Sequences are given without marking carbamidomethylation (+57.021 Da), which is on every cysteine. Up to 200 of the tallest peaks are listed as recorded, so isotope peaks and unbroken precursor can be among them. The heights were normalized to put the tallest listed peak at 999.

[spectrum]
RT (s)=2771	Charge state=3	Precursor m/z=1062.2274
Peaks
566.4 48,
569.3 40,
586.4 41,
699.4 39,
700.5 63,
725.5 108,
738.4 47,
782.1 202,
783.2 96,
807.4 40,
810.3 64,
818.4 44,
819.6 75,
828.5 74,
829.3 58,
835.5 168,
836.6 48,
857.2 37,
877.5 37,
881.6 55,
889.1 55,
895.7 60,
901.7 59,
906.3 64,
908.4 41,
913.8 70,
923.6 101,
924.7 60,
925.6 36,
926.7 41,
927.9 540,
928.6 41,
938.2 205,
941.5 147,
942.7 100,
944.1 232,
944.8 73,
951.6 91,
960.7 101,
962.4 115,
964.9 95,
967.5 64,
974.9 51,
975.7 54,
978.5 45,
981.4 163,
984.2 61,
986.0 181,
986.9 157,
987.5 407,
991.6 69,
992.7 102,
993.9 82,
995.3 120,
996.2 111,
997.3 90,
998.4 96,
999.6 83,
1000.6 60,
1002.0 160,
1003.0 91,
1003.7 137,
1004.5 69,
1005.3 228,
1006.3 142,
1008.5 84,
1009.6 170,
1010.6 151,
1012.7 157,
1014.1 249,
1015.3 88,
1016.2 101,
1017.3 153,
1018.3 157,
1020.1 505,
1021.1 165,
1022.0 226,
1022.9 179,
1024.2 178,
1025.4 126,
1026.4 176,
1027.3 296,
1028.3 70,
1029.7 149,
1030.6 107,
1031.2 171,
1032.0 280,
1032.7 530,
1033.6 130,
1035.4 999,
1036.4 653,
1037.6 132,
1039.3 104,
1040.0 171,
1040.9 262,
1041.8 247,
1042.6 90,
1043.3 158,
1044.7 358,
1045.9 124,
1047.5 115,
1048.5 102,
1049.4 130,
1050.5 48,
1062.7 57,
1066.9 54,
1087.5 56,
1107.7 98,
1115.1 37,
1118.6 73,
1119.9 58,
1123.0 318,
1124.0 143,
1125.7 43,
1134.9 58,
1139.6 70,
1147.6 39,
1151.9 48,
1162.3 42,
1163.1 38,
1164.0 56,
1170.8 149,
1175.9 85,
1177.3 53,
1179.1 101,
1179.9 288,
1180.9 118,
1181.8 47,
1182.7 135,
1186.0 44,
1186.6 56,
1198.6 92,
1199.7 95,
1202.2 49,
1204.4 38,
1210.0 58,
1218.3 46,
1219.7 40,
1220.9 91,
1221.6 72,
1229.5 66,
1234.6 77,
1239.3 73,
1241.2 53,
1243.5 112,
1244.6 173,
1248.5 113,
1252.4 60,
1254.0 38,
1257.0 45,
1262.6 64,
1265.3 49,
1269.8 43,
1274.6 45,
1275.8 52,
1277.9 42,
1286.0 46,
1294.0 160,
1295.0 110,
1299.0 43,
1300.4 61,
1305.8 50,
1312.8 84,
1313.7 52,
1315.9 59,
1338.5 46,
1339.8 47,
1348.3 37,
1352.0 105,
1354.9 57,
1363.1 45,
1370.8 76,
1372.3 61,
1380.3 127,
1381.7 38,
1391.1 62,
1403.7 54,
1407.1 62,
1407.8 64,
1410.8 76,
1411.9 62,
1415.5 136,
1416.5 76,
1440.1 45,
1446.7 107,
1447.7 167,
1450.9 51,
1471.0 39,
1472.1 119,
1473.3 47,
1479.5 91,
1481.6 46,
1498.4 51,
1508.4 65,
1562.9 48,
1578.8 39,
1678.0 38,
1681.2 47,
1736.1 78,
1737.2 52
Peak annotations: 725.5 = y12++; 782.1 = y13++; 828.5 = b8+; 835.5 = y7+; 836.6 = y7+ 13C; 941.5 = b9+; 942.7 = b9+ 13C; 1123.0 = y20++; 1175.9 = b22++; 1179.1 = y21++; 1198.6 = y10+; 1312.8 = y11+; 1313.7 = y11+ 13C; 1415.5 = y26++; 1562.9 = y13+; 1736.1 = b17+; 1737.2 = b17+ 13C
Putative peptide: IIEAGDTKLLPGSLVDIHNFTDANREAFK
Match confidence: 99%
Could also be: -
Mass error: +1.2 ppm
Share of listed intensity explained: 9%
Cleavages seen: 8 of 28
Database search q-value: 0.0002
Source protein: DNA-directed RNA polymerase subunit beta' (rpoC, P60284)
Position in protein: 1084-1112
Order taken from the database: I1-E3, A4-K8, L10-D16, F20-D22, A23-K29

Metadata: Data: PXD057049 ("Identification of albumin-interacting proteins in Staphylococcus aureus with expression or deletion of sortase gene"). The sample was prepared from Staphylococcus aureus. Experimental condition: genotype: wild type; treatment: albumin bait; extract: albumin pull-down. Proteins were proteolysed with trypsin. Run on LTQ Orbitrap Elite, fragmented with CID. Expect fragment mass errors of up to 0.5 m/z.